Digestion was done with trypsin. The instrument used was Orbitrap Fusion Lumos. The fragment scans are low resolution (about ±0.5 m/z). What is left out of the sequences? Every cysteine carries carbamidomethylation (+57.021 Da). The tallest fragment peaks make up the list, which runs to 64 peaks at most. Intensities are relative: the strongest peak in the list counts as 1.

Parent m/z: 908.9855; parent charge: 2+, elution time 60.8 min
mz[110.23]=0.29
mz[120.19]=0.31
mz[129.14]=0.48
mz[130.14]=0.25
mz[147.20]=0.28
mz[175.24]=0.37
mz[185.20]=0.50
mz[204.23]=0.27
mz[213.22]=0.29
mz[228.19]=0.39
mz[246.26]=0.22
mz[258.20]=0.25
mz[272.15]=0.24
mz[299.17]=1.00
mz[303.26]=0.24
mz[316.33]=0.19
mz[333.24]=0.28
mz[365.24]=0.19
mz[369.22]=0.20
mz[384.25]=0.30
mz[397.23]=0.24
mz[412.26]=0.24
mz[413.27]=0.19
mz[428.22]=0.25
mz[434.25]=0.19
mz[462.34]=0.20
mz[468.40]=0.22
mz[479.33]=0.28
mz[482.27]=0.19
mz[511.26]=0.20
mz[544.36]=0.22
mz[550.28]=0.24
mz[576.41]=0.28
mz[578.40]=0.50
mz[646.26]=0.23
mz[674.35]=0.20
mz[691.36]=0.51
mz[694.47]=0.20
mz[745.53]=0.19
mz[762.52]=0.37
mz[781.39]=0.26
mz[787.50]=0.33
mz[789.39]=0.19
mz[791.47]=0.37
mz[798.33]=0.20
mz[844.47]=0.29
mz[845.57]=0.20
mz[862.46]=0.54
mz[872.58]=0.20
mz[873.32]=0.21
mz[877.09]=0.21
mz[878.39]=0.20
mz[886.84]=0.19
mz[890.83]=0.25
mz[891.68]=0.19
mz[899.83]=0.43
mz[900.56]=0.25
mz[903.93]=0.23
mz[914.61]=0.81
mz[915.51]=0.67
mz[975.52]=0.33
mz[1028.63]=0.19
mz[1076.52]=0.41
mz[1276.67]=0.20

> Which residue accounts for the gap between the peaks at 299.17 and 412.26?
A gap of 113.09 fits leucine or isoleucine (L/I), residue mass 113.08.

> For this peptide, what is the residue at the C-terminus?
Residue: lysine (K).

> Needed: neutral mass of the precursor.
1815.956 Da [(m/z − 1.00728) × 2].

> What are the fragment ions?
- y1 +K, 147.20
- y2 +G, 204.23
- y3 +E, 333.24
- y6 +AGD, 576.41
- y8 +SK, 791.47
- y9 +A, 862.46
- y10 +I, 975.52
- y11 +T, 1076.52
- y13 +TV, 1276.67
- b2 +IN, 228.19
- b3 +A, 299.17
- b4 +L, 412.26
- y1-H2O, 129.14
- y9-H2O, 844.47
- precursor-H2O 2+, 899.83
- y9-H2O isotope, 845.57

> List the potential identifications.
INALETVTIASKAGDEGK, probability 0.99

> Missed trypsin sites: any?
Yes, 1: after K12.